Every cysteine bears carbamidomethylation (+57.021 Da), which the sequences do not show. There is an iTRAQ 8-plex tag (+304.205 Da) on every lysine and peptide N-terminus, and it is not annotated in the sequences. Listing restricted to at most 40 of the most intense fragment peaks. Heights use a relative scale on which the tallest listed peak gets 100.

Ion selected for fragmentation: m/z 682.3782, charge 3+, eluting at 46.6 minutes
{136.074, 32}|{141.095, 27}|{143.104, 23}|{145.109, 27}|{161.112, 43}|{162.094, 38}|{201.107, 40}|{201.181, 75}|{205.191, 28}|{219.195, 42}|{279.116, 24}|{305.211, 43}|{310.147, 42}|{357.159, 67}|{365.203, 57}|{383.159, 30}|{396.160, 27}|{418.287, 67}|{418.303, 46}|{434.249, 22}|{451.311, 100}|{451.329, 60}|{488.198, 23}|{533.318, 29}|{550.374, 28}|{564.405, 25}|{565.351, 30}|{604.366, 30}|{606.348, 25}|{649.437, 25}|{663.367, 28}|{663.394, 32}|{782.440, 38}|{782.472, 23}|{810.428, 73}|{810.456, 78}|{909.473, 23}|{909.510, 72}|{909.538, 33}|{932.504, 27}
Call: LMGGFVPMQMVVK
Estimated confidence: high, 90%
Modifications: only the fixed ones
Theoretical neutral mass: 2044.1497 Da
Precursor mass error: -18.0 ppm
Intensity explained: 33%
Neutral mass: 2044.113 Da
Fragment assignments: 451.31 y1 +K; 550.37 y2 +V; 649.44 y3 +V; 418.30 b1 +L; 606.35 b3 +MG; 663.37 b4 +G; 810.46 b5 +F; 909.51 b6 +V; 357.16 PMQ internal; 488.20 PMQM internal; 305.21 whole tag

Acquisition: The analysed material came from Arachis hypogaea. Experimental condition: run type: fraction series; material: shell; extract: high-pH reversed-phase peptide fraction; itraq channels: mixed treatment conditions. Proteolysis was carried out with trypsin. MS instrument: TripleTOF 5600.